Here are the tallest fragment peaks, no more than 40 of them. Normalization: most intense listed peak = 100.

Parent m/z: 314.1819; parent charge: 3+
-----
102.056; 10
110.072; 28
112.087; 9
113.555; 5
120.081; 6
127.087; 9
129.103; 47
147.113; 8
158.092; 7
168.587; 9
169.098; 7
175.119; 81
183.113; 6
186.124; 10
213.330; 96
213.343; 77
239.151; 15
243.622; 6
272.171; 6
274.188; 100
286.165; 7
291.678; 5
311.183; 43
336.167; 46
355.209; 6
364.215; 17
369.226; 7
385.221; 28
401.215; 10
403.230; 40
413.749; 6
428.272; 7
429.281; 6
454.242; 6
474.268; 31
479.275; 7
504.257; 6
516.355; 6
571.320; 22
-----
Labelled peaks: 175.12 -> y1; 274.19 -> y2; 403.23 -> y3; 474.27 -> y4; 571.32 -> y5; 286.17 -> y5²⁺; 364.22 -> y6²⁺; 413.75 -> y7²⁺; 158.09 -> y1-NH3; 385.22 -> y3-H2O; 355.21 -> y6-H2O²⁺; 186.12 -> a2; 169.10 -> internal PA; 454.24 -> internal RPAE; 102.06 -> imm. E; 112.09 -> imm. R-NH3
Matches: {"NVRPAEVR": "99%"}
Molecular formula: C39H69N15O12 | Monoisotopic mass: 939.5250 Da | Error: -1.2 ppm | Backbone bonds with an ion: 7 of 7 | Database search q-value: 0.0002 | Protein match: Nuclear pore membrane glycoprotein 210 (NUP210, Q8TEM1) | Location: 229-236 | Organism: Homo sapiens | Observed mass: 939.524 Da | Residues whose order the peaks leave open: none

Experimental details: The sample: material: SDS-PAGE gel band of immunoprecipitate; treatment: immunoprecipitation with monoclonal antibody; extract: antibody pull-down, in-gel digest. Protease for the digest: trypsin. These are HCD spectra.